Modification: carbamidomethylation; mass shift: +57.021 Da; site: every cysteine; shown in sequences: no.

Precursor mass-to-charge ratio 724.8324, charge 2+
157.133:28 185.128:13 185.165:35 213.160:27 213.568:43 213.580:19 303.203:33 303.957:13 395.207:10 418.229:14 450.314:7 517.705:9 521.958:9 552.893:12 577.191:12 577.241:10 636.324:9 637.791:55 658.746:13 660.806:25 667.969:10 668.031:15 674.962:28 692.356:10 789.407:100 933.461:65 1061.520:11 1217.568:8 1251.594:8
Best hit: AGSGDQGSPPCFLR (90%)
Modifications: only the fixed ones
Monoisotopic mass: 1447.6514 Da
Explained intensity: 32%
Cleavages seen: 5 of 13
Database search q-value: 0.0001
Protein match: Obscurin-like protein 1 (Obsl1, D3YYU8)
Species: Mus musculus
Measured neutral mass: 1447.650 Da
Residues the ladder does not order: A1-G2, S3-D5, G7-S8, P10-R14
Peak labels:
692.356 → y(5)
789.407 → y(6)
933.461 → y(8)
1061.520 → y(9)
660.806 → y(12)^2

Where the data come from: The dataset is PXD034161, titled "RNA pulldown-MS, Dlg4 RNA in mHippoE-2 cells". Biological source: Mus musculus. Sample conditions: strain: mHippoE-2; material: hippocampal cell line lysate; extract: RNA pulldown, streptavidin-agarose, biotin elution. For digestion, trypsin was used. Instrument for these spectra: Q Exactive HF.